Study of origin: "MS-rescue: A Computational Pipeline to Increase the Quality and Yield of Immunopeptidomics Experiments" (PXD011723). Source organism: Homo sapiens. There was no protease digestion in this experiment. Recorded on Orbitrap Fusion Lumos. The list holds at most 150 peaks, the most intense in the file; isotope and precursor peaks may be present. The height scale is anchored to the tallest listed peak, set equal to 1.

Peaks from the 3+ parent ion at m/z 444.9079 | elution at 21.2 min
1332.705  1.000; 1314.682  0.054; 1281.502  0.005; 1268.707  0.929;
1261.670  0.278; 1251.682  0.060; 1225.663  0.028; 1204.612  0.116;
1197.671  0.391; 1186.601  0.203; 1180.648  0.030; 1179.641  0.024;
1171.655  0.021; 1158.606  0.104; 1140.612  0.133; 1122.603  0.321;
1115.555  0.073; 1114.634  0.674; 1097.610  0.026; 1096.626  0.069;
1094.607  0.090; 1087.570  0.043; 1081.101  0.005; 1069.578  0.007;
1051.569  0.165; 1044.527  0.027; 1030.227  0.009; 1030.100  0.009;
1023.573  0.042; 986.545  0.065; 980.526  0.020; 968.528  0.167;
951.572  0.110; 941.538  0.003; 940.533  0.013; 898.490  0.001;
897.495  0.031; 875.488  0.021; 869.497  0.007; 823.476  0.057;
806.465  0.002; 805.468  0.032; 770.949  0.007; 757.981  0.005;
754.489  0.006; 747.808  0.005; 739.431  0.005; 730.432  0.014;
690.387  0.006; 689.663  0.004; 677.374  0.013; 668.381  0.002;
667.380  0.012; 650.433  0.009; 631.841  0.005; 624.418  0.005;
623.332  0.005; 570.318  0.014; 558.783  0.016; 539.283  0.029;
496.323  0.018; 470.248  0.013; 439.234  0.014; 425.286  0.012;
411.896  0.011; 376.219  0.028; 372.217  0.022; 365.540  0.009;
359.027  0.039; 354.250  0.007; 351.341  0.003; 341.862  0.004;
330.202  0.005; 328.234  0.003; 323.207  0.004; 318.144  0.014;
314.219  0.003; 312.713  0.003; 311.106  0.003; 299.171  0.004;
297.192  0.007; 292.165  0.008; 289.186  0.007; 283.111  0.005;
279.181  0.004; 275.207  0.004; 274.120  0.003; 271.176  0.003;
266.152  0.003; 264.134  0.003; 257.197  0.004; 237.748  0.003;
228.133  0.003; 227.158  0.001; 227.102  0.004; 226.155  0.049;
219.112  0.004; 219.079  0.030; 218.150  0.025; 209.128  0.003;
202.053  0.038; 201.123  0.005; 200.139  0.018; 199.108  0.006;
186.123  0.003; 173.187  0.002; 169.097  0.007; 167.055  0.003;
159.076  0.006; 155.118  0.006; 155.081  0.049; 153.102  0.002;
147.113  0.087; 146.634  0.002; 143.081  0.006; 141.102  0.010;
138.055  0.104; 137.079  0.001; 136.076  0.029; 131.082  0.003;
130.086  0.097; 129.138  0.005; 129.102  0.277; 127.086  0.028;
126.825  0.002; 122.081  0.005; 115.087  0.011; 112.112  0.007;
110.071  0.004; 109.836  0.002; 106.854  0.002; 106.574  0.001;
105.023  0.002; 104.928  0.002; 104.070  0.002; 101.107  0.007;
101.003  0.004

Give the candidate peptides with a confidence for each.
1. AM(ox)YKRKYSAAK: confident, 99%

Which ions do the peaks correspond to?
1332.705 p, 1114.634 y9, 1197.671 y10-CH4SO, 1122.603 b10-CH4SO, 1261.670 y10, 129.102 y1-H2O, 1186.601 b10, 1051.569 b9-CH4SO, 951.572 y8, 1158.606 a10, 130.086 y1-NH3, 147.113 y1, 1115.555 b9, 1096.626 y9-H2O, 823.476 y7, 155.081 b2-CH4SO, 1087.570 a9, 805.468 y7-H2O, 219.079 b2, 539.283 y5, 136.076 immonium Y, 376.219 y4, 1044.527 b8, 1097.610 y9-NH3, 218.150 y2, 372.217 y9+++, 980.526 b8-CH4SO, 200.139 y2-H2O, 730.432 b6-CH4SO, 318.144 b3-CH4SO, 439.234 p-NH3+++, 470.248 b7-H2O++, 667.380 y6, 289.186 y3, 101.107 immonium K, 201.123 y2-NH3, 271.176 y3-H2O, 668.381 y6 M+1, 806.465 y7-H2O M+1, 137.079 immonium Y M+1